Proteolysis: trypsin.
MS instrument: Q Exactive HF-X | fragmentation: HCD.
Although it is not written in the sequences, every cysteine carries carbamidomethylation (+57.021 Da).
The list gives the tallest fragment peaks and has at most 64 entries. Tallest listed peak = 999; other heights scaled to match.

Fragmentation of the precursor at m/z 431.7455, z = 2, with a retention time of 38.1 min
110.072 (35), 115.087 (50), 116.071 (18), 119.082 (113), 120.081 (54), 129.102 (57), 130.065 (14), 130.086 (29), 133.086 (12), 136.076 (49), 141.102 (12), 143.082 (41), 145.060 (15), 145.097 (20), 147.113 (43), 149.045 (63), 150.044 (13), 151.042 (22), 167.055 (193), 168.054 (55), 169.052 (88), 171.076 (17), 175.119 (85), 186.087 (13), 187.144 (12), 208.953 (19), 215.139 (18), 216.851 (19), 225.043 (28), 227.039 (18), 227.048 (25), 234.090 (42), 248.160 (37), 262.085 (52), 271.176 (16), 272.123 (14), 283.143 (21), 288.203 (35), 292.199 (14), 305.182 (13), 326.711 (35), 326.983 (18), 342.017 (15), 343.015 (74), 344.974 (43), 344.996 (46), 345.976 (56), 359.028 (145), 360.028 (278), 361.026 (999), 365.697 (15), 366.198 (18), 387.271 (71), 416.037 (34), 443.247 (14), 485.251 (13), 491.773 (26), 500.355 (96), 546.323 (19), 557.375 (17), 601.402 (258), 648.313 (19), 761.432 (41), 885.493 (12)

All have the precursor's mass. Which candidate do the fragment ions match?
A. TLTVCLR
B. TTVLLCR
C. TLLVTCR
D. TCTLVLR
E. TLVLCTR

D - TCTLVLR. Per candidate, the matched b and y ions number 4 for A, 2 for B, 3 for C, 7 for D and 3 for E.

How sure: very high
Fragment assignments:
175.119  y1
234.090  a2
262.085  b2
271.176  y2-NH3
288.203  y2
292.199  y5-H2O²⁺
387.271  y3
500.355  y4
601.402  y5
761.432  y6